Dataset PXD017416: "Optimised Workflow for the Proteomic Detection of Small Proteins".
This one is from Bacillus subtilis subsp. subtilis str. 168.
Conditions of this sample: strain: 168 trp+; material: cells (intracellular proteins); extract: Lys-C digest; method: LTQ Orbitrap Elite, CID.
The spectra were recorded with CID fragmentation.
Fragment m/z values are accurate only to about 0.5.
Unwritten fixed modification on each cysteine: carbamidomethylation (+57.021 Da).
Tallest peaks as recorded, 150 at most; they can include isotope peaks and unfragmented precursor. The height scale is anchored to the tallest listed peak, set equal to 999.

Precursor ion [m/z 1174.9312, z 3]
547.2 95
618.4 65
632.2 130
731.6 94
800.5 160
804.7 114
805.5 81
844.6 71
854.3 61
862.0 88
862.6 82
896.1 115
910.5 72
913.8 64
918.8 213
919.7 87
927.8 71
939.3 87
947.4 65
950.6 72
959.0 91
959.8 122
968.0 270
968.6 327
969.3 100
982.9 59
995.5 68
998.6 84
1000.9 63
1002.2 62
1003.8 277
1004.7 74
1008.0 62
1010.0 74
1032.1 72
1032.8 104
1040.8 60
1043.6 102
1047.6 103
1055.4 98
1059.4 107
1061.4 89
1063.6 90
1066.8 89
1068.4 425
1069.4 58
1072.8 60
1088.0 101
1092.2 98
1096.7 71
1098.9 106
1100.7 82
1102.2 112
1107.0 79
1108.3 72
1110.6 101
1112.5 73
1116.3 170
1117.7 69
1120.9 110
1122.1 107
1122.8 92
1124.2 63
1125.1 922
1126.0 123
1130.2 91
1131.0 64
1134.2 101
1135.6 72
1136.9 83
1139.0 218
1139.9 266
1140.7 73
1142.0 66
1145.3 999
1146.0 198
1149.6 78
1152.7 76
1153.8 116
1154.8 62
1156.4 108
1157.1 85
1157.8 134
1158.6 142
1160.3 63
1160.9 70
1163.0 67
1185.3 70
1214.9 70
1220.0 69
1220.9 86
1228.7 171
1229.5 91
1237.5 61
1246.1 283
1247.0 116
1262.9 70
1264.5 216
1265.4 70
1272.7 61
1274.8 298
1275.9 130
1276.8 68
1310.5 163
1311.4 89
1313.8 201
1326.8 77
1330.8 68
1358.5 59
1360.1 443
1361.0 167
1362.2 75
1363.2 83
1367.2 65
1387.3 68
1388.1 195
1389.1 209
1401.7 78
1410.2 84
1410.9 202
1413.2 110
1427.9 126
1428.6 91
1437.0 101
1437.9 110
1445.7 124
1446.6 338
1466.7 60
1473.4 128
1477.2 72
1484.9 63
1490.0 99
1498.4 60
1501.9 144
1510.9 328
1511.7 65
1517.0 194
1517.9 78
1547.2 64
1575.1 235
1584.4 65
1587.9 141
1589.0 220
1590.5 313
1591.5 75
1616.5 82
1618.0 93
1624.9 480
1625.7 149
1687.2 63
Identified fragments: {"632.2": "y6", "1589.0": "y15", "1108.3": "y21 2+", "1157.8": "y22 2+ +V", "1214.9": "y23 2+ +N", "1313.8": "y25 2+ +TP", "1490.0": "y28 2+ +RVP", "1590.5": "y30 2+ +AM", "800.5": "b8", "998.6": "b10 +PT", "862.0": "b17 2+", "918.8": "b18 2+ +L", "968.0": "b19 2+ +V", "1003.8": "b20 2+ +A", "1068.4": "b21 2+ +E", "1125.1": "b22 2+ +L", "1246.1": "b24 2+ +DK", "1360.1": "b26 2+ +EV", "1410.9": "b27 2+ +T", "1446.6": "b28 2+ +A", "1510.9": "b29 2+ +E", "1624.9": "b31 2+ +EV", "1145.3": "b33 3+ +NA"}
Call: LN[Deamidated]GGAMRVPTPNVSLVDLVAELDKEVTAEEVNAA [85%]
PTMs: deamidation on N2
Chemical formula: C151H252N40O54S
Backbone bonds with an ion: 21 of 33
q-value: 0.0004